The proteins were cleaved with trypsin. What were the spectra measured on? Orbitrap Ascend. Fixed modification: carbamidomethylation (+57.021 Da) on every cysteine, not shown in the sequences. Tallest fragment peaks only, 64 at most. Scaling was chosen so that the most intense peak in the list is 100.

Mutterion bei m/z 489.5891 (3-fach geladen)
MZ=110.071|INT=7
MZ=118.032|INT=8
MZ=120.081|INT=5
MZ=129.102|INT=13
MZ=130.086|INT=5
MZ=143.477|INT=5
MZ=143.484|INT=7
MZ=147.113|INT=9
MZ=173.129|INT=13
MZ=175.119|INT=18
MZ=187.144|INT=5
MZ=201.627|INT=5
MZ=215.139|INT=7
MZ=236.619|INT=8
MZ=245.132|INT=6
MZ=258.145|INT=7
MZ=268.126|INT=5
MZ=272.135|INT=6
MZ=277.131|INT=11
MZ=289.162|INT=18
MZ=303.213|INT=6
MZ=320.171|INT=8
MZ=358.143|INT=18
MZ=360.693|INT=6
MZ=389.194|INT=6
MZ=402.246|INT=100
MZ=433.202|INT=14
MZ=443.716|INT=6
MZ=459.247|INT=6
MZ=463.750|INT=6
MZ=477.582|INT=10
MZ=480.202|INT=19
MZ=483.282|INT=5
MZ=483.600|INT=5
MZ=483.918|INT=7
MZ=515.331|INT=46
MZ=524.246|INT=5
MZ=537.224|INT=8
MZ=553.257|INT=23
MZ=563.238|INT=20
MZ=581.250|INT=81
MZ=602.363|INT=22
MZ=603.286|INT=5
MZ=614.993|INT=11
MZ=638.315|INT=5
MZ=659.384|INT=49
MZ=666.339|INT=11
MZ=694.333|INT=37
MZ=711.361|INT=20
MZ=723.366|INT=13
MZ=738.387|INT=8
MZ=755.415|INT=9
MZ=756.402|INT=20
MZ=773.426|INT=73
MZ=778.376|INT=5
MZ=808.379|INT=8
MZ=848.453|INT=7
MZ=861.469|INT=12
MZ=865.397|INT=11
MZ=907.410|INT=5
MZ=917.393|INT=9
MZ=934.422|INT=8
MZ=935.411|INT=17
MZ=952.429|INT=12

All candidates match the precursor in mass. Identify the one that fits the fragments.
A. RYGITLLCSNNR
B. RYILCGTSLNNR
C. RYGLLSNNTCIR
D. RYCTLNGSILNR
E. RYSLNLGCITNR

Answer: D

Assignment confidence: 99%
Interpreted peaks:
ion	m/z
y1+	175.119
y2+	289.162
y3+	402.246
y3++	201.627
y4+	515.331
y5+	602.363
y6+	659.384
y7+	773.426
b2+	320.171
b3+	480.202
b4+	581.250
b5+	694.333
b6+	808.379
b7+	865.397
b7++	433.202
b8+	952.429
y2-NH3+	272.135
y7-H2O+	755.415
y7-NH3+	756.402
b4-H2O+	563.238
b8-H2O+	934.422
b8-NH3+	935.411
b11-NH3++	638.315
a4+	553.257
a5+	666.339
prec-NH3+++	483.918
internal TL-CO	187.144
internal TL	215.139
internal GSI	258.145